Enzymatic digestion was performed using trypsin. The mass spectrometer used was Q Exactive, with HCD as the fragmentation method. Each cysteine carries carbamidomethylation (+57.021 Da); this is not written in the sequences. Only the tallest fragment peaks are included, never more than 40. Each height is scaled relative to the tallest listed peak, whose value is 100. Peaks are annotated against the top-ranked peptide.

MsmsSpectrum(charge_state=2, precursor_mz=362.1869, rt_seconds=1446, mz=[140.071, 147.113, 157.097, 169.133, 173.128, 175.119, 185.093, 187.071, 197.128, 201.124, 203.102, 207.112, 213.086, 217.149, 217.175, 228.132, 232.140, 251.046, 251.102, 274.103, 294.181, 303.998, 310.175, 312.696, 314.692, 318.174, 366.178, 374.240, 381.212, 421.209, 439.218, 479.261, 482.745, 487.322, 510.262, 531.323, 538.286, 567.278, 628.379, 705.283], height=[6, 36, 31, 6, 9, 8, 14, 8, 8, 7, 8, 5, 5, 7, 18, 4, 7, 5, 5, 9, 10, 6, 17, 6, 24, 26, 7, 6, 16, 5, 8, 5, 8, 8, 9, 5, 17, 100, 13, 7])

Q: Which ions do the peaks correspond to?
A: [(147.113, "y_1"), (157.097, "b_2"), (274.103, "internal-GES"), (294.181, "y_2"), (381.212, "y_3"), (567.278, "y_5")]

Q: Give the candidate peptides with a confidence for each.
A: GVGESFK, 0.99